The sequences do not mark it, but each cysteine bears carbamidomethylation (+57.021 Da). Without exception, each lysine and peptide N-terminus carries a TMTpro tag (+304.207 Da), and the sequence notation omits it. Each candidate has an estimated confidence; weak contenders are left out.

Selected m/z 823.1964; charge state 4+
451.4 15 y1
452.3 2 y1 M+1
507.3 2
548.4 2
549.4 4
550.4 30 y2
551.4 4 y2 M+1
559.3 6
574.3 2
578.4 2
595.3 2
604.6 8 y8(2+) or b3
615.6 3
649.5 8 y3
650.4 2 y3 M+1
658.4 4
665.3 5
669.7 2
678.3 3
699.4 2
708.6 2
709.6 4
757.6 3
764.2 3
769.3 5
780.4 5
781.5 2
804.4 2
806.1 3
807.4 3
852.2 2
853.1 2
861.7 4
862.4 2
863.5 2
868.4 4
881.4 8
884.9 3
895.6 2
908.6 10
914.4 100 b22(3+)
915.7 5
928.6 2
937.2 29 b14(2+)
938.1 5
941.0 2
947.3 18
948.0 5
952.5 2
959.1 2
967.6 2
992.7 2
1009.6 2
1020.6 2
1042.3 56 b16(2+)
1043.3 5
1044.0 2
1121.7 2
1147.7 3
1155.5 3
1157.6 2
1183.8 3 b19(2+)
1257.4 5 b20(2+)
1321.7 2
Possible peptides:
1. EGLAESEPMICHTLPLPEGFQVVK (prob. 99%)
Mods: only the fixed ones
Formula: C135[13C]14H239N31[15N]4O43S2
Mass error: +5.5 ppm
Bonds covered: 7 of 23
Species: Homo sapiens
Order not fixed by the main ion series: E1-L14, P15-L16, P17-G19

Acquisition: The sample was taken from Homo sapiens. Sample details: strain: Ramos; material: cells. Proteolytic enzyme: trypsin. The method of fragmentation was CID. Fragment masses are of low resolution, good to about 0.5 m/z.